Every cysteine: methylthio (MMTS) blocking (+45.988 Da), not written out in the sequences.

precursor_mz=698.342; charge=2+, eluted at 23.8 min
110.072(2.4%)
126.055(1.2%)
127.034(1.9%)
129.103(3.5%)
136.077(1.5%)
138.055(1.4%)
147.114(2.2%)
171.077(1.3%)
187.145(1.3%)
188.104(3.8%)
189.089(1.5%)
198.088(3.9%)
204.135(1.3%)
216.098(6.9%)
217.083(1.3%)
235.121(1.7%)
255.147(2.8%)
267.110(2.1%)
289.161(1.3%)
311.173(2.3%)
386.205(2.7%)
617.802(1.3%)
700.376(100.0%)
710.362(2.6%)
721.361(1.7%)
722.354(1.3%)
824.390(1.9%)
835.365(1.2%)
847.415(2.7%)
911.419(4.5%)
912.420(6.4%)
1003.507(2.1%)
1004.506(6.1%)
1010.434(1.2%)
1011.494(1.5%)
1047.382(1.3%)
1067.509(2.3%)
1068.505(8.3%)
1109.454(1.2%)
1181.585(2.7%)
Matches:
1) NTIGVSDGISM[+15.9949]GTK: fairly confident, 90%
Intensity explained: 20%
Cleavages seen: 6 of 13
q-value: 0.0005
Source protein: Dihydroxy-acid dehydratase, mitochondrial (ILV3, P39522)
Protein positions: 96-109
Organism: Saccharomyces cerevisiae
Residues whose order the peaks leave open: N1-T2, D7-T13
Ion assignments: {"y1+": 147.114, "y8+": 824.390, "y9+": 911.419, "y11+": 1067.509, "b2+": 216.098, "b4+": 386.205, "y1-H2O+": 129.103, "y9-CH4SO+": 847.415, "y11-CH4SO+": 1003.507, "b2-H2O+": 198.088, "b3-H2O+": 311.173, "a2+": 188.104}

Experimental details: This sample is of Saccharomyces cerevisiae origin. Proteins were digested with trypsin.